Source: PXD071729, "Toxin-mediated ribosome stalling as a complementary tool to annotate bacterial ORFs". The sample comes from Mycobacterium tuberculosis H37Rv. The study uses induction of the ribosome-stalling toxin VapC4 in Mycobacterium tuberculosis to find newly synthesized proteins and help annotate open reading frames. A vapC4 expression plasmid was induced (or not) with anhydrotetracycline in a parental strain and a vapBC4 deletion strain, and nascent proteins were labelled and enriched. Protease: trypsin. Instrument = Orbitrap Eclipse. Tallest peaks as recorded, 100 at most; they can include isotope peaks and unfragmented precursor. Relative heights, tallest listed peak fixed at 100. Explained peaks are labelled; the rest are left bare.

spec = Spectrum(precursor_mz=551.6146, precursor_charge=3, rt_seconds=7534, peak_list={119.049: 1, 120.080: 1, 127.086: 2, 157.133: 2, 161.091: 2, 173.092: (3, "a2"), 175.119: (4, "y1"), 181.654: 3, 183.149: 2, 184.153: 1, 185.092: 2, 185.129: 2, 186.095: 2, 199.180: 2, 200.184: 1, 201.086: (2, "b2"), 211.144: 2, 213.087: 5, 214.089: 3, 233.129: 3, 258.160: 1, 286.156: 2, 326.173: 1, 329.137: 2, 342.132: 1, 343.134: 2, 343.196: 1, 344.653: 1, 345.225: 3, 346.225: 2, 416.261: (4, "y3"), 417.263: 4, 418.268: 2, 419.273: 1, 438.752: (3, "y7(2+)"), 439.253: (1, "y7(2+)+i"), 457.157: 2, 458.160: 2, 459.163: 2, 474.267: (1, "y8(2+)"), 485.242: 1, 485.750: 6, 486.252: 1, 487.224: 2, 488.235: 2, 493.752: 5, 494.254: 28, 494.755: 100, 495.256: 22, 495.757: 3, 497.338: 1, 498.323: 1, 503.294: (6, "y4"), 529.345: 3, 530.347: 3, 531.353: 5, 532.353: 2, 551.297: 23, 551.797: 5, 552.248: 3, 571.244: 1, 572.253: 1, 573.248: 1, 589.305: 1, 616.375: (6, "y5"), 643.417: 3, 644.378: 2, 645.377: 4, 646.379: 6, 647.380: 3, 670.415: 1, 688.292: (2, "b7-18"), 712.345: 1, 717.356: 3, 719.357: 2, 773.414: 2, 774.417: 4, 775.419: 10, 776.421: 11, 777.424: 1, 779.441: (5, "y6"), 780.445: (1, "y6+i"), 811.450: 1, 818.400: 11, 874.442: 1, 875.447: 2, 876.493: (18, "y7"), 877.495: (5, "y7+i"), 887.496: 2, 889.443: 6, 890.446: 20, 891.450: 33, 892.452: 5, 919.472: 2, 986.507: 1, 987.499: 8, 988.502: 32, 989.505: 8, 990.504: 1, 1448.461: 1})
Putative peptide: AEGITM[+15.9949]SAPYLSQLR, 0.90
Mods: oxidation on M6 | Molecular formula: C71H117N19O24S | Theoretical neutral mass: 1651.8240 Da | Matched intensity: 11% | Bonds covered: 8 of 14 | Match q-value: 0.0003 | Protein: Nucleoid-associated protein EspR (espR, P9WJB7) | Position in protein: 35-49 | Organism: Mycobacterium tuberculosis | Neutral mass: 1651.822 Da | Residues whose order the peaks leave open: A1-E2, G3-S7, Q13-L14